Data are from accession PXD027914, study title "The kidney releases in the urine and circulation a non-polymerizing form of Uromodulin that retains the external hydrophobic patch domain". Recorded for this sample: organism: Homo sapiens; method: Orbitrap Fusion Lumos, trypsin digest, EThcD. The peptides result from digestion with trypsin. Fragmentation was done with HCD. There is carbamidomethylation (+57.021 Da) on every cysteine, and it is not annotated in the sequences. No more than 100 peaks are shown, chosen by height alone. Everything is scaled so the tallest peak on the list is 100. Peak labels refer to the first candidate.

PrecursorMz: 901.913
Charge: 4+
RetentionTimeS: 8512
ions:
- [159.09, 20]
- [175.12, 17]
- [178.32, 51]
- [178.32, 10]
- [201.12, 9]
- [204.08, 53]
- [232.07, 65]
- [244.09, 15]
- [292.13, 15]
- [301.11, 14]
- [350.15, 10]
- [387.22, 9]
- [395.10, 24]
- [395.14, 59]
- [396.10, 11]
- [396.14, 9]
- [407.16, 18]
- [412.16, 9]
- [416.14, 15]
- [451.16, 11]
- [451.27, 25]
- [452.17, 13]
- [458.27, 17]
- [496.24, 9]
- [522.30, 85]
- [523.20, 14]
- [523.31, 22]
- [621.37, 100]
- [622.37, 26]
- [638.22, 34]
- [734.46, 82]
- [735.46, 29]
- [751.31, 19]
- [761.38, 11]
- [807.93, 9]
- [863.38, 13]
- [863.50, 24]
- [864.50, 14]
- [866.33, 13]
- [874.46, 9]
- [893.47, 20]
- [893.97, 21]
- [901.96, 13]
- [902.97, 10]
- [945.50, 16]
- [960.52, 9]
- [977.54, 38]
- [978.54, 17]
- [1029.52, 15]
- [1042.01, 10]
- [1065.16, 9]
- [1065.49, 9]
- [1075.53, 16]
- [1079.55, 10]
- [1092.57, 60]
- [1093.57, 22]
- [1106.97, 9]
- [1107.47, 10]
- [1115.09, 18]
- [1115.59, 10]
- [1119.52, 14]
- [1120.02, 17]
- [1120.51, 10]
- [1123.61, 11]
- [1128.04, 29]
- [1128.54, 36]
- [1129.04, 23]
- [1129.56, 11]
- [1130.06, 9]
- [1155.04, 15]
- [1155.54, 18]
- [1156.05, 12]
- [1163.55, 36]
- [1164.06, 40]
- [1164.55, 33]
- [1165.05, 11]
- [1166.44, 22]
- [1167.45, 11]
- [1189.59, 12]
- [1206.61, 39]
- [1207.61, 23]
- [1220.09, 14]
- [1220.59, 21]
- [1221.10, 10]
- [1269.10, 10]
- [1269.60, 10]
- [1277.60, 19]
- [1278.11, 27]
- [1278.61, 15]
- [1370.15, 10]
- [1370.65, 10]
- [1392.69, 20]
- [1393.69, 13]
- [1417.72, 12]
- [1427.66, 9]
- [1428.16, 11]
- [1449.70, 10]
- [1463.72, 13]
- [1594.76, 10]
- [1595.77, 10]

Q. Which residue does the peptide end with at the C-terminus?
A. R (arginine).

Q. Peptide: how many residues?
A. Residues: 31.

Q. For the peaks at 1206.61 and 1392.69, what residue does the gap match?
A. The distance between the peaks is 186.08, which fits the residue mass of tryptophan (W), 186.08.

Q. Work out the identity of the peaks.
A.
Imm-W: 159.09
y1: 175.12
a2: 204.08
b2: 232.07
internal-QD: 244.09
internal-YQ: 292.13
internal-DGQ: 301.11
b3: 395.14
b3 13C: 396.14
internal-YQD: 407.16
internal-DGQD: 416.14
y3: 451.27
y4: 522.30
b4: 523.20
y4 13C: 523.31
y5: 621.37
y5 13C: 622.37
b5: 638.22
y6: 734.46
y6 13C: 735.46
b6: 751.31
y7: 863.50
y7 13C: 864.50
b7: 866.33
y8-NH3: 960.52
y8: 977.54
y8 13C: 978.54
y17^2: 1042.01
y9: 1092.57
y9 13C: 1093.57
b20^2: 1106.97
b20^2 13C: 1107.47
y19-NH3^2: 1119.52
y19-NH3^2 13C: 1120.02
y19^2: 1128.04
y19^2 13C: 1128.54
y19^2 13C2: 1129.04
y20-NH3^2: 1155.04
y20-NH3^2 13C: 1155.54
y20-NH3^2 13C2: 1156.05
y20^2: 1163.55
y20^2 13C: 1164.06
y20^2 13C2: 1164.55
y20^2 13C3: 1165.05
b10: 1166.44
b10 13C: 1167.45
y10-NH3: 1189.59
y10: 1206.61
y10 13C: 1207.61
y21^2: 1220.09
y21^2 13C: 1220.59
y21^2 13C2: 1221.10
y22-NH3^2: 1269.10
y22-NH3^2 13C: 1269.60
y22^2: 1277.60
y22^2 13C: 1278.11
y22^2 13C2: 1278.61
y24^2: 1370.15
y24^2 13C: 1370.65
y11: 1392.69
y11 13C: 1393.69
y25^2: 1427.66
y25^2 13C: 1428.16
y12: 1463.72
y13: 1594.76
y13 13C: 1595.77

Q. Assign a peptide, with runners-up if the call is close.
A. CAYQDIDGQDLAGDTHHLMAWNDNELVAYLR (0.99)

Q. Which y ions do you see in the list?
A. y1, y3, y4, y5, y6, y7, y8, y9, y10, y11, y12, y13, y17, y19, y20, y21, y22, y24 and y25.

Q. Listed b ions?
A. b2, b3, b4, b5, b6, b7, b10 and b20.

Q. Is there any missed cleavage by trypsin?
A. There are none.